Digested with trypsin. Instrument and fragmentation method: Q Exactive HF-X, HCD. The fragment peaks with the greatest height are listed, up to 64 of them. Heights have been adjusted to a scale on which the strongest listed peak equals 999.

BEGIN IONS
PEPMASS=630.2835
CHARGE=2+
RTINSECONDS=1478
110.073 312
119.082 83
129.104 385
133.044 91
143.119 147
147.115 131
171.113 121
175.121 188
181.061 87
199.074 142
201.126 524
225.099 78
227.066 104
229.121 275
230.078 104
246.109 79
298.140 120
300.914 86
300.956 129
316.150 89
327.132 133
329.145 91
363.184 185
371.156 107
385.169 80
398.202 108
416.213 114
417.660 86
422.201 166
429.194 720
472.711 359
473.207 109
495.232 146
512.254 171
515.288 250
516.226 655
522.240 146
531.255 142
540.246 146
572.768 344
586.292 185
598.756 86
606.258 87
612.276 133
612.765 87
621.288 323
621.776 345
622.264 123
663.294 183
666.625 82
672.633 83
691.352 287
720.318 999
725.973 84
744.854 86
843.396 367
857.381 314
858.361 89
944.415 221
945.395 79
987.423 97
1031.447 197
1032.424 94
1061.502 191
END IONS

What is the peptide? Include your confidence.
DLSSHGGNEGMR - very strong, 99%

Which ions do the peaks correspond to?
110.073: H immonium, 175.121: y1, 201.126: a2, 225.099: SH internal, 229.121: b2, 298.140: b3-H2O, 316.150: b3, 363.184: y3, 385.169: b4-H2O, 429.194: y8++, 472.711: y9++, 512.254: a5, 516.226: y10++, 522.240: b5-H2O, 540.246: b5, 572.768: y11++, 621.288: prec-H2O++, 621.776: prec-NH3++, 663.294: y6, 720.318: y7, 857.381: y8, 944.415: y9, 1031.447: y10

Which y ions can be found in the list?
y1, y3, y6, y7, y8, y9, y10 and y11.